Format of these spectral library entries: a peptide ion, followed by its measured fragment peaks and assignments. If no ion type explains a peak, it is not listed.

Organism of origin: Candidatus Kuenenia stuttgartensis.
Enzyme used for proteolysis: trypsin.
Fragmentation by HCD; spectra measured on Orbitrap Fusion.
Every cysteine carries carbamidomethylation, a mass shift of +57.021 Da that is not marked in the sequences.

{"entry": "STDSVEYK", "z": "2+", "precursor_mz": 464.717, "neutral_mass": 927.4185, "MZ": [129.103, 147.114, 161.093, 171.077, 189.088, 310.178, 421.211, 439.220, 625.322, 740.350], "y": [24, 28, 60, 31, 37, 82, 29, 21, 48, 100], "assignment": ["y1-H2O", "y1", "a2", "b2-H2O", "b2", "y2", "y3-H2O", "y3", "y5", "y6"]}
ID confidence: almost certain, 98%

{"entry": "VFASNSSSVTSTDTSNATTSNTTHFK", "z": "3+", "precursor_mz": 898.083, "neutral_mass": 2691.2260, "MZ": [120.082, 159.077, 191.119, 202.083, 219.114, 219.150, 247.145, 273.121, 289.116, 294.183, 306.147, 318.183, 360.154, 387.205, 405.164, 405.216, 431.242, 519.259, 532.291, 589.265, 606.292, 633.339, 747.382, 762.345, 813.379, 834.415, 848.385, 856.894, 861.415, 907.419, 935.463, 956.953, 1000.469, 1035.479, 1036.512, 1043.985, 1078.995, 1087.501, 1107.549, 1144.523, 1179.033, 1179.532, 1188.039, 1214.555, 1215.050, 1221.593, 1223.555, 1308.624, 1409.673, 1524.700, 1625.748, 1712.781, 1813.828], "y": [45, 4, 5, 11, 6, 100, 88, 4, 4, 15, 4, 25, 4, 6, 6, 6, 15, 6, 10, 5, 4, 10, 13, 5, 5, 30, 5, 13, 4, 27, 42, 10, 15, 6, 60, 17, 7, 17, 28, 11, 5, 9, 21, 7, 13, 24, 24, 22, 15, 12, 10, 12, 12], "assignment": ["imm. F", "int AS", "int FA-CO", "int SN", "int FA", "a2", "b2", "int ASN", "int SNS", "y2", "int FAS", "b3", "int ASNS", "b4-H2O", "int TSTD", "b4", "y3", "b5", "y4", "b6-NH3", "b6", "y5", "y6", "b8-H2O", "y15++", "y7", "y16-NH3++", "y16++", "b9-H2O", "y17++", "y8", "y18++", "y19++", "y20-NH3++", "y9", "y20++", "y21-NH3++", "y21++", "y10", "y22++", "y23-H2O++", "y23-NH3++", "y23++", "y24-H2O++", "y24-NH3++", "y11", "y24++", "y12", "y13", "y14", "y15", "y16", "y17"]}
ID confidence: almost certain, 99%

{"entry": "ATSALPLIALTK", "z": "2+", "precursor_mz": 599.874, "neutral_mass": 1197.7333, "MZ": [129.103, 145.098, 155.082, 159.077, 173.093, 183.150, 185.130, 211.145, 242.115, 248.162, 254.151, 260.126, 272.162, 298.214, 303.168, 313.152, 324.230, 331.163, 361.246, 373.210, 378.257, 395.267, 416.253, 426.237, 432.284, 444.248, 508.352, 545.369, 609.401, 658.453, 737.496, 755.506, 868.591, 939.629, 1026.661], "y": [2, 10, 5, 3, 11, 3, 3, 8, 17, 3, 4, 6, 4, 2, 2, 21, 7, 11, 5, 2, 12, 17, 4, 7, 10, 4, 11, 6, 4, 4, 4, 100, 16, 8, 23], "assignment": ["y1-H2O", "a2", "b2-H2O", "int SA", "b2", "int LP-CO", "int AL", "int LP", "b3-H2O", "y2", "int SAL-H2O", "b3", "int SAL", "int LIA", "a4", "b4-H2O", "int LPL", "b4", "y3", "int TSAL", "y7++", "int ALPL", "a5", "b5-H2O", "y4", "b5", "int PLIAL", "y5", "int PLIALT", "y6", "y7-H2O", "y7", "y8", "y9", "y10"]}
ID confidence: almost certain, 99%

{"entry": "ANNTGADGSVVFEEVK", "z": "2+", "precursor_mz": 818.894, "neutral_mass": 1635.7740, "MZ": [129.103, 147.114, 169.062, 186.088, 188.104, 216.099, 229.095, 246.183, 273.121, 277.120, 283.105, 300.132, 357.215, 375.226, 383.169, 384.154, 401.180, 406.163, 441.177, 486.258, 504.269, 505.232, 512.213, 627.239, 651.339, 717.353, 750.407, 810.386, 849.476, 936.509, 993.531, 1090.555, 1108.557, 1179.595, 1218.605, 1236.617, 1319.654, 1337.665, 1451.708], "y": [5, 10, 8, 37, 8, 16, 6, 16, 4, 4, 10, 15, 9, 9, 7, 7, 11, 7, 7, 4, 22, 7, 6, 4, 52, 6, 39, 4, 20, 14, 50, 4, 67, 31, 5, 100, 4, 29, 7], "assignment": ["y1-H2O", "y1", "b2-NH3", "b2", "int NT-CO", "int NT", "int NN", "y2", "int NTG", "int FE", "b3-NH3", "b3", "y3-H2O", "y3", "b4-H2O", "b4-NH3", "b4", "int FEE", "b5-NH3", "y4-H2O", "y4", "int VFEE", "b6-NH3", "b7-NH3", "y5", "y14-H2O++", "y6", "precursor-NH3++", "y7", "y8", "y9", "y10-H2O", "y10", "y11", "y12-H2O", "y12", "y13-H2O", "y13", "y14"]}
ID confidence: almost certain, 99%